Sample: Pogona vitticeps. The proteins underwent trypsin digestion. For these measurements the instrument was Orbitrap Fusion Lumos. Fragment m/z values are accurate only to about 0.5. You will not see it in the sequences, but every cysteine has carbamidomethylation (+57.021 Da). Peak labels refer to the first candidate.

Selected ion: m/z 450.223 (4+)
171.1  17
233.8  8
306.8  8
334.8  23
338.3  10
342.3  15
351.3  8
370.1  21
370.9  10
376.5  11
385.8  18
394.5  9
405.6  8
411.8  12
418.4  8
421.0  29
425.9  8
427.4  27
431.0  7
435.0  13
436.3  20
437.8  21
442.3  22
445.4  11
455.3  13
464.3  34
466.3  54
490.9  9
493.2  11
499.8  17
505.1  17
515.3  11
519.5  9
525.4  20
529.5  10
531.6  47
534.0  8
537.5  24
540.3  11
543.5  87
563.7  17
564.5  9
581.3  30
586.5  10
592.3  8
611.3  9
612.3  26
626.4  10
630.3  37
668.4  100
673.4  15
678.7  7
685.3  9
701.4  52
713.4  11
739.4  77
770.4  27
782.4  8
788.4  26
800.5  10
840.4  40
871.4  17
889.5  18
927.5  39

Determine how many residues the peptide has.
Residues: 17.

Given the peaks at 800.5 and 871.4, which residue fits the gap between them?
Gap 70.9: alanine (A), residue mass 71.0.

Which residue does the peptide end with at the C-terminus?
K (lysine).

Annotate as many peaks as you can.
668.4	y5
543.5	y10++
739.4	y6
466.3	y3
840.4	y7
927.5	y8
630.3	y12++
464.3	y8++
581.3	y4
427.4	b9-H2O++
334.8	y5++
442.3	b4
436.3	b9++
171.1	b2
871.4	b9
499.8	y9++
713.4	b7
800.5	b8
626.4	b6
685.3	a7
233.8	y3++
782.4	b8-H2O
678.7	y13++

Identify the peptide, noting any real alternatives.
GLDRPSSSASTASDYRK
Chance of being right: 99%

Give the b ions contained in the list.
b2, b4, b6, b7, b8 and b9.

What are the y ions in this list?
y3, y4, y5, y6, y7, y8, y9, y10, y12 and y13.

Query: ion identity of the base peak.
It is y5 at m/z 668.4: the last 5 residues (SDYRK), charge 1+.

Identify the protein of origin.
Sorbin and SH3 domain-containing protein 2 isoform X1 (SORBS2, A0ABM5GIG9), residues 751 to 767.